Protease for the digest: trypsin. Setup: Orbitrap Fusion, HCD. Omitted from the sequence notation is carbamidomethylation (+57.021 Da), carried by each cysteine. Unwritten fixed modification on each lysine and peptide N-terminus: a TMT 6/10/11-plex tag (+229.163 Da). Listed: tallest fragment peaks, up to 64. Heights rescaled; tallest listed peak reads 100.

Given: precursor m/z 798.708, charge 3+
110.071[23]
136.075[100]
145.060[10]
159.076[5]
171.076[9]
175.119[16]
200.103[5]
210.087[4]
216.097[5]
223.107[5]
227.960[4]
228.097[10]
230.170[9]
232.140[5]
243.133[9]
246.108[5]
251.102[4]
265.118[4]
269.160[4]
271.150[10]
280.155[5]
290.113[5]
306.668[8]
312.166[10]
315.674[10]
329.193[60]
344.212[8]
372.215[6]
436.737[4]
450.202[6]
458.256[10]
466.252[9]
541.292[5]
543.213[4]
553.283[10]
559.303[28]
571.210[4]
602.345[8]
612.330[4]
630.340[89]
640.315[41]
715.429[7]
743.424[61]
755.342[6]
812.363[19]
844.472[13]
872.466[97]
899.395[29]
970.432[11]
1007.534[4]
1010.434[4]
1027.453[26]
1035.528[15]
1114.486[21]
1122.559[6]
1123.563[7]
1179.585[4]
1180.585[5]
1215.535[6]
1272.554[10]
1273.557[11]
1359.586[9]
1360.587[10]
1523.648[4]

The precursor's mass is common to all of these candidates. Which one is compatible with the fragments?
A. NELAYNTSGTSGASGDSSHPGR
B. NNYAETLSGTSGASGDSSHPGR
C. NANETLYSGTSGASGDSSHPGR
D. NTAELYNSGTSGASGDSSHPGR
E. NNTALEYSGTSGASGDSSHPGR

NNTALEYSGTSGASGDSSHPGR (E). Totals of matched b and y ions: 20 for A, 21 for B, 21 for C, 20 for D and 25 for E.

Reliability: 99%
Interpreted peaks:
y_1: 175.119
y_2: 232.140
y_3: 329.193
y_4: 466.252
y_5: 553.283
y_6: 640.315
y_7: 755.342
y_8: 812.363
y_9: 899.395
y_9^2: 450.202
y_10: 970.432
y_11: 1027.453
y_12: 1114.486
y_13: 1215.535
y_14: 1272.554
y_15: 1359.586
b_1: 344.212
b_2: 458.256
b_3: 559.303
b_4: 630.340
b_5: 743.424
b_6: 872.466
b_7: 1035.528
b_8: 1122.559
b_9: 1179.585
y_3-NH3: 312.166
y_11-NH3: 1010.434
b_3-H2O: 541.292
b_4-H2O: 612.330
a_4: 602.345
a_5: 715.429
a_6: 844.472
a_7: 1007.534
int(SG): 145.060
int(GT): 159.076
int(NT): 216.097
int(YS-CO): 223.107
int(SGT-H2O): 228.097
int(LE): 243.133
int(SGT): 246.108
int(YS): 251.102
imm H: 110.071
imm Y: 136.075
whole tag: 230.170
b_8 isotope: 1123.563
b_9 isotope: 1180.585
y_14 isotope: 1273.557
y_15 isotope: 1360.587